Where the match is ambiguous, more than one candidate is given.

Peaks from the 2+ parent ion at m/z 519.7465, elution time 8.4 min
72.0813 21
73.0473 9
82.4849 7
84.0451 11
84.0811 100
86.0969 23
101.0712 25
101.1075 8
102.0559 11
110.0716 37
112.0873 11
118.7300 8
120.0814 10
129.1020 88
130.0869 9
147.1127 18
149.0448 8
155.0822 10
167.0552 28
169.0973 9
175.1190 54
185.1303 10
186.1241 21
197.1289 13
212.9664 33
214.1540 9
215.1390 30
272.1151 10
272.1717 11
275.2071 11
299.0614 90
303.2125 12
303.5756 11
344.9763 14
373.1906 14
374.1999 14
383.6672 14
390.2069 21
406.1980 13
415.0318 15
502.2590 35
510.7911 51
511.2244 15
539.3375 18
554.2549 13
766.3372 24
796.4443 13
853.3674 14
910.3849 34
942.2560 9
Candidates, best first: {"KGSPDYSER": "99%"}
Mods: none; Chemical formula: C43H67N13O17; Explained intensity: 31%; Bonds covered: 5 of 8; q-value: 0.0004; Protein's organism: Bos taurus
Explained peaks:
mz,ion
84.0451,immonium E-18
84.0811,immonium K-17
101.1075,a1
102.0559,immonium E
112.0873,immonium R-17
169.0973,b2-17
175.1190,y1
186.1241,b2
383.6672,y6^2+
511.2244,precursor-17^2+
554.2549,y4
766.3372,y6
853.3674,y7
910.3849,y8

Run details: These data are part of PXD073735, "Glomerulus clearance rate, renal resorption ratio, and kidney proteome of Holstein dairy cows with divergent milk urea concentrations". The sample was obtained from Bos taurus. Sample conditions: strain: German Holstein; material: kidney cortex and medulla; medium: total mixed ration, 15% crude protein. Cleaved with trypsin. Source instrument: Q Exactive HF.